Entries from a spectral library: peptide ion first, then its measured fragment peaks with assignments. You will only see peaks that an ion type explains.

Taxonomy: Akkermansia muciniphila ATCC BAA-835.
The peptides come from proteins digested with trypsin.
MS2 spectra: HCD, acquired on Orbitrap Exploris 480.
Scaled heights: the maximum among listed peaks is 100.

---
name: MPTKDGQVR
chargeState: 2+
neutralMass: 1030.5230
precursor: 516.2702
productMz: [104.053, 171.112, 175.119, 181.097, 199.108, 201.103, 229.100, 230.149, 327.203, 330.149, 351.698, 393.216, 402.225, 441.744, 450.748, 459.267, 507.263, 574.293, 702.389, 803.436, 900.490]
RelativeIntensity: [30, 5, 21, 5, 8, 7, 6, 4, 3, 10, 8, 12, 18, 5, 100, 24, 23, 42, 37, 53, 41]
assignment: ["immonium M", "internal PT-CO", "y1", "internal PT-H2O", "internal PT", "a2", "b2", "internal TK", "internal PTK", "b3", "y6^2", "y7-H2O^2", "y7^2", "y8-H2O^2", "y8^2", "y4", "precursor-H2O^2", "y5", "y6", "y7", "y8"]
ID confidence: 0.99

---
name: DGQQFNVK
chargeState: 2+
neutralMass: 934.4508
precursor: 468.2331
productMz: [101.071, 120.081, 129.102, 130.086, 145.061, 147.113, 173.056, 246.182, 283.104, 301.113, 360.224, 507.293, 618.326, 635.352, 746.382]
RelativeIntensity: [32, 11, 100, 14, 15, 41, 23, 19, 43, 12, 21, 51, 27, 47, 17]
assignment: ["immonium Q", "immonium F", "y1-H2O", "y1-NH3", "a2", "y1", "b2", "y2", "b3-H2O", "b3", "y3", "y4", "y5-NH3", "y5", "y6-NH3"]
ID confidence: 0.99